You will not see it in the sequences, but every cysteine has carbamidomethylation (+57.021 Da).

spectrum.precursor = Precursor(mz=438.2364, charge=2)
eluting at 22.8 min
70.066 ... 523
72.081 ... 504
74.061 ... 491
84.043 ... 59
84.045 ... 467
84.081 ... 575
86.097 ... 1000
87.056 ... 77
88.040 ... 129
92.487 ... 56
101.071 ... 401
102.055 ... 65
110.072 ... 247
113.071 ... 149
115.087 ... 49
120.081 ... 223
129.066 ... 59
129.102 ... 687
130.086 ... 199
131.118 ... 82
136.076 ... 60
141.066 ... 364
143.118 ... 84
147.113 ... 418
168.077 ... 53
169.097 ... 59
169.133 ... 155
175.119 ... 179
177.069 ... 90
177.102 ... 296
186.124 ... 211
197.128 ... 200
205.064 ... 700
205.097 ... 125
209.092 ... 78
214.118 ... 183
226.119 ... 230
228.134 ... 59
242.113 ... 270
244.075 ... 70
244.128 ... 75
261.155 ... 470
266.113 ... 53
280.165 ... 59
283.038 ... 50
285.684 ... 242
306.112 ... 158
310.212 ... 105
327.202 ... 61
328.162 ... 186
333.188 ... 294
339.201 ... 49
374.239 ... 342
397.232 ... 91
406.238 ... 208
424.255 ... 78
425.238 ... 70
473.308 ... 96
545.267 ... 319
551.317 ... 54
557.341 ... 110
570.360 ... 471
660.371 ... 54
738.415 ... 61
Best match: M(+15.99)GTPVLNK (99%)
Mods: oxidation on M1
Molecular formula: C37H66N10O12S
Calculated mass: 874.4582 Da
Bonds covered: 6 of 7
Protein: phosphoenolpyruvate carboxykinase (GTP) (LOC115570473, A0A671VR66)
Residues: 188-195
Taxon: Sparus aurata
Order not shown by the fragments: M1-G2
Ion assignments: [(147.113, "y1 +K"), (261.155, "y2 +N"), (374.239, "y3 +L"), (473.308, "y4 +V"), (570.360, "y5 +P"), (285.684, "y5 2+"), (205.064, "b2 +M(+15.99)G"), (306.112, "b3 +T"), (129.102, "y1-H2O"), (130.086, "y1-NH3"), (244.128, "y2-NH3"), (327.202, "y6-H2O 2+"), (141.066, "b2-CH4SO"), (242.113, "b3-CH4SO"), (551.317, "b6-CH4SO"), (177.069, "a2"), (406.238, "precursor-CH4SO 2+"), (310.212, "int PVL"), (424.255, "int PVLN"), (70.066, "imm(P)"), (72.081, "imm(V)"), (74.061, "imm(T)"), (84.081, "imm(K-NH3)"), (86.097, "imm(L/I)"), (87.056, "imm(N)")]

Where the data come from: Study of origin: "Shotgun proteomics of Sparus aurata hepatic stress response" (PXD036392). The analysed material came from Sparus aurata. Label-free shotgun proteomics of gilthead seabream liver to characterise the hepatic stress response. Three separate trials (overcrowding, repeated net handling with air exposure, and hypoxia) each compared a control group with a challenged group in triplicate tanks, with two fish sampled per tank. Sample conditions: material: liver; trial: overcrowding; time: 54 days. Proteolysis: trypsin. The instrument in this experiment was Q Exactive.